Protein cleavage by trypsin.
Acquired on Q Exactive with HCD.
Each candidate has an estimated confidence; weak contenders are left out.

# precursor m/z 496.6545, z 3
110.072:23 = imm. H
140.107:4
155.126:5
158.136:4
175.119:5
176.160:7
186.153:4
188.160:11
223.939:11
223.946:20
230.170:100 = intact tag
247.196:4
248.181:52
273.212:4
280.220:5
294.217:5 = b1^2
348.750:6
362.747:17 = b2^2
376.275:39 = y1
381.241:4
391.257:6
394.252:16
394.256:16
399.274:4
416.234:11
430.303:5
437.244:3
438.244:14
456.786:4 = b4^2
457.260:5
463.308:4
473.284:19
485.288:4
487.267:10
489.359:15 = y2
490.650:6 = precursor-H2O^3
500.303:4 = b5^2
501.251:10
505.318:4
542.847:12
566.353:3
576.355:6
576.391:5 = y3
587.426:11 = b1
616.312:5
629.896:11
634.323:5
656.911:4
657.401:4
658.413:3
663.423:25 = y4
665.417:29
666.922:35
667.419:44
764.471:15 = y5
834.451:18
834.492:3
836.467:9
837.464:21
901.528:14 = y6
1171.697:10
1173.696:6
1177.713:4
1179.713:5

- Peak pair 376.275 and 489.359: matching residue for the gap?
  The residue mass of leucine or isoleucine (L/I) is 113.084, which matches the gap of 113.084.

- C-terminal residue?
  Lysine, symbol K.

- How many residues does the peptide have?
  It has 7 residues.

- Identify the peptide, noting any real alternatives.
  [TMT6plex]-K[TMT6plex]HTSSLK[TMT6plex] (prob. 99%)

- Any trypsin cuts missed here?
  No cut occurred after K1, so the count is 1.

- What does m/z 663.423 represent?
  m/z 663.423 is assigned as y4, that is, the last 4 residues (SSLK), charge 1+.

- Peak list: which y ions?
  y1, y2, y3, y4, y5 and y6.

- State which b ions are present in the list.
  b1, b2, b4 and b5.